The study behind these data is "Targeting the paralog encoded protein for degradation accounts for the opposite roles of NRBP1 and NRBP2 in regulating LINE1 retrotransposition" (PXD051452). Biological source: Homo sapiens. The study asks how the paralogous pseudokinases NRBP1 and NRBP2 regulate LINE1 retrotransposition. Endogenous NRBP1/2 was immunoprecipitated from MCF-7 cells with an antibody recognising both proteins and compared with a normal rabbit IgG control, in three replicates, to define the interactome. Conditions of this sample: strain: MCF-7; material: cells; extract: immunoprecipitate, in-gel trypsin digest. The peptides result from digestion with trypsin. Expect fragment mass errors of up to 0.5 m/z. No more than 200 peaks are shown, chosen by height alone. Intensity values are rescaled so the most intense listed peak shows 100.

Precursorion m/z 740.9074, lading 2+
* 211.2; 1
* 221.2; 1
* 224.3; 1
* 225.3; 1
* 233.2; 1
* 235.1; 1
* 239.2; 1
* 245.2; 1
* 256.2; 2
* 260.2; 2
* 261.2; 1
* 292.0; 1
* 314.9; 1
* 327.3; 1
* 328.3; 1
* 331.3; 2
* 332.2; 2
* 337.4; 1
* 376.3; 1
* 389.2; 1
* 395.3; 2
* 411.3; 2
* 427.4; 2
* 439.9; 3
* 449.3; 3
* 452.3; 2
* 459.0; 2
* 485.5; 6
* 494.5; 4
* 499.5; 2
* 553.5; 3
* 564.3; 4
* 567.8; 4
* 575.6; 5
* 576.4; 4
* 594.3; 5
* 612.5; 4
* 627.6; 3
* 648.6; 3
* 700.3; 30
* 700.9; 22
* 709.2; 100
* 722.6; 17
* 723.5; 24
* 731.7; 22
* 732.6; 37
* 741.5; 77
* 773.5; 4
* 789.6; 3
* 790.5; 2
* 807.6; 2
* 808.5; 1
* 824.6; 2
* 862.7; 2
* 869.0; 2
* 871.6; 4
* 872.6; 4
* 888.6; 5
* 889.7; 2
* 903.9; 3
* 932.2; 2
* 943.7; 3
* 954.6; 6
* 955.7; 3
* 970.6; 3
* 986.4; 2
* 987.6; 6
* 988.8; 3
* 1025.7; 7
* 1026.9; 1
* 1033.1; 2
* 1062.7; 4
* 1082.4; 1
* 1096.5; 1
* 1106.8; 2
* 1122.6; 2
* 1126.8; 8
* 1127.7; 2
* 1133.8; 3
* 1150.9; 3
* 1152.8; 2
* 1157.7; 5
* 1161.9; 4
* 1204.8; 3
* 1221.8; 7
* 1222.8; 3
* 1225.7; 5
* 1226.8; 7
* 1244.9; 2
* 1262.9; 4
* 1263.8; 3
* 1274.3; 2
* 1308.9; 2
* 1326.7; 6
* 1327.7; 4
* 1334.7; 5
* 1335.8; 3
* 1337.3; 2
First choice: (+26)-KTVTAM(ox)DVVYALK - moderate, 80%; or another sequence or form - very low, 20%
Precursor neutral mass: 1479.800 Da
Fragment ions: 731.7 prec-H2O^2, 1126.8 y(10), 1221.8 b(11), 1025.7 y(9), 987.6 b(9), 1326.7 y(12), 954.6 y(8), 1225.7 y(11), 888.6 b(8), 1334.7 b(12), 494.5 y(4), 1327.7 y(12) M+1, 955.7 y(8) M+1, 970.6 b(9)-NH3, 1222.8 b(11) M+1, 1335.8 b(12) M+1, 260.2 y(2), 1127.7 y(10) M+1, 807.6 y(7), 889.7 b(8) M+1, 808.5 y(7) M+1